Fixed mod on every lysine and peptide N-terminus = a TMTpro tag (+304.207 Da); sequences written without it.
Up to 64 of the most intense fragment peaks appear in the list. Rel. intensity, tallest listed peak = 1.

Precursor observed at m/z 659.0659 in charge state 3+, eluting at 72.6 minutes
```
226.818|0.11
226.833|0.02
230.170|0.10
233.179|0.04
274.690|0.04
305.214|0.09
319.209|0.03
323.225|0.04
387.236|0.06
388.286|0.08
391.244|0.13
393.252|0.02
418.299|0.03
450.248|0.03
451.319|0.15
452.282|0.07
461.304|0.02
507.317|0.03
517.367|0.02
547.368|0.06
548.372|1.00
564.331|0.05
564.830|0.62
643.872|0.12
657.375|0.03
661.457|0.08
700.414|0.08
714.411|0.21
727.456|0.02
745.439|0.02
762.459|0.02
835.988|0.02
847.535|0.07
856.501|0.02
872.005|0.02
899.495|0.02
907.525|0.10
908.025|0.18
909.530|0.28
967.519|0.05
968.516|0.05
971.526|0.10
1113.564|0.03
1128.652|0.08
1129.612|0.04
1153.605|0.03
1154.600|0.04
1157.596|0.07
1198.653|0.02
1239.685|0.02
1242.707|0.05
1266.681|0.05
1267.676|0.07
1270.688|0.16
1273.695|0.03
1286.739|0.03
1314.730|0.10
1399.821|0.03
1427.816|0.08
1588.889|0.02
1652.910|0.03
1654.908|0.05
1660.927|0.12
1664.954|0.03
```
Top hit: FKEDWIPK
Match confidence: 99%
Alternatives: none
Modified residues: only the fixed ones; Elemental formula: C76[13C]21H150N14[15N]6O22; Theoretical neutral mass: 1974.1760 Da; Precursor mass error: -0.1 ppm; Backbone bonds with an ion: 6 of 7; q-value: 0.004; Observed mass: 1974.176 Da; Order not fixed by the main ion series: K2-E3
Identified fragments: 451.319 y1, 548.372 y2, 274.690 y2 2+, 661.457 y3, 847.535 y4, 762.459 y7 2+, 452.282 b1, 507.317 b3 2+, 1128.652 b4, 564.830 b4 2+, 1314.730 b5, 1427.816 b6, 714.411 b6 2+, 1286.739 a5, 1399.821 a6, 305.214 cleaved tag

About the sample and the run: Digestion protease: trypsin. The instrument in this experiment was Orbitrap Fusion Lumos.